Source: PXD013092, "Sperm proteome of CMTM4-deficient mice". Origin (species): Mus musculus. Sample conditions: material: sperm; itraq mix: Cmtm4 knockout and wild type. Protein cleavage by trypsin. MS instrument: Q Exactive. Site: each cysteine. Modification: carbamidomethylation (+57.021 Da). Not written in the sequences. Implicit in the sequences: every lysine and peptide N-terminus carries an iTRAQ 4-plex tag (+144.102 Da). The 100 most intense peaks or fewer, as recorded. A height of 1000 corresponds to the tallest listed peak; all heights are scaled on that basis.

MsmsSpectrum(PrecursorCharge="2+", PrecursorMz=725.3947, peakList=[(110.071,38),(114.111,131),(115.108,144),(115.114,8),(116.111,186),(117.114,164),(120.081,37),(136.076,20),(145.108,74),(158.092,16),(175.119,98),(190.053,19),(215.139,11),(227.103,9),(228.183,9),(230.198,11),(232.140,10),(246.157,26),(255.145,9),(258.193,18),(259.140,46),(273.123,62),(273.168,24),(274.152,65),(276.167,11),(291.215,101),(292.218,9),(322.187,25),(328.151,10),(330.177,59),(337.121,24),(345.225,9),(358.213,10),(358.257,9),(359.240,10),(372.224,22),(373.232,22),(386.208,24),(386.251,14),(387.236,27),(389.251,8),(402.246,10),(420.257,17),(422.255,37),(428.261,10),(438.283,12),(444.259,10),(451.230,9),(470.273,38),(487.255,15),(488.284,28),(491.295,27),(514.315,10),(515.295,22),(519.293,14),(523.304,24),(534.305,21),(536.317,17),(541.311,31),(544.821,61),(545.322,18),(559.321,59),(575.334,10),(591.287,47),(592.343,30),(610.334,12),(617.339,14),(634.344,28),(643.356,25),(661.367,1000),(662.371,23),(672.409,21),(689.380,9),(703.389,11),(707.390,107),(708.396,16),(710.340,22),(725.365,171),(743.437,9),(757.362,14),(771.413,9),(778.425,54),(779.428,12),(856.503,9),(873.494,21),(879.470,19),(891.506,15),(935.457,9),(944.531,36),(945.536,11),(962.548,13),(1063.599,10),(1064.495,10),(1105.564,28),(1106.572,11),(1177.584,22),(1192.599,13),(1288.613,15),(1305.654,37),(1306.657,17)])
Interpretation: LSPETWTAEK
Assignment confidence: 0.90
PTMs: only the fixed ones | Elemental formula: C60[13C]6H104N14[15N]2O20 | Share of listed intensity explained: 27% | From protein: NADH dehydrogenase [ubiquinone] 1 alpha subcomplex assembly factor 4 (Ndufaf4, Q9D1H6) | Residues: 126-135 | Protein's organism: Mus musculus | Precursor neutral mass: 1448.775 Da | Stretches of unproven order: P3-E4
Annotated peaks:
tag reporter 114.11
tag reporter 115.11
tag reporter 115.11
tag reporter 116.11
tag reporter 117.11
cleaved tag 145.11
a1 230.20
b1 258.19
y1 291.22
y1 M+1 292.22
b2 345.23
y2-H2O 402.25
y2 420.26
y3 491.30
y4 592.34
y5 778.43
y5 M+1 779.43
y6 879.47
y8 1105.56
y8 M+1 1106.57
y9 1192.60